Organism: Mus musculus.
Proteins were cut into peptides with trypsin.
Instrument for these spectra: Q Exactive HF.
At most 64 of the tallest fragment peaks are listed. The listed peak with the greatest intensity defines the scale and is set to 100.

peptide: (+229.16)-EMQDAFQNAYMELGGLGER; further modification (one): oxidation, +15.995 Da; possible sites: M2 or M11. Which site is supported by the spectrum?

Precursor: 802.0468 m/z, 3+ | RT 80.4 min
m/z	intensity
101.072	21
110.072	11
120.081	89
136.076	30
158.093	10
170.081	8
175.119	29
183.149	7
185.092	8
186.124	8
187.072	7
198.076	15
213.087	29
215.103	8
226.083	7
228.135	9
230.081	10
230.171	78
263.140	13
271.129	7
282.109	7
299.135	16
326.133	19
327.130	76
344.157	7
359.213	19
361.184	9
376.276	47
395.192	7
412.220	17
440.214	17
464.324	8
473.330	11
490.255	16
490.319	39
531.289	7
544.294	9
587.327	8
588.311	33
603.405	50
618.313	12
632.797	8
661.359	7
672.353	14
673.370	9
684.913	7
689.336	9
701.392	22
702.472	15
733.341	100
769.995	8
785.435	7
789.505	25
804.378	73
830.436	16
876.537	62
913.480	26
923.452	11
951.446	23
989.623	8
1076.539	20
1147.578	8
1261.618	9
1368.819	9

The modification is placed on M11, which gives (+229.16)-EMQDAFQNAYM(+15.99)ELGGLGER. Fits M11, not M2: b4 at 733.341, b5 at 804.378 and b6 at 951.446.

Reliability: 99%
Matched peaks: 733.341 -> b4, 120.081 -> imm(F), 230.171 -> cleaved tag, 804.378 -> b5, 588.311 -> y6, 136.076 -> imm(Y), 175.119 -> y1, 913.480 -> y9-64, 951.446 -> b6, 701.392 -> y7, 101.072 -> imm(Q), 1076.539 -> y10-64, 359.213 -> b1, 830.436 -> y8, 490.255 -> b2, 618.313 -> b3, 923.452 -> a6, 158.093 -> y1-17, 228.135 -> int LGG, 1261.618 -> y12-64, 361.184 -> y3, 1147.578 -> y11-64, 531.289 -> y5, 344.157 -> y3-17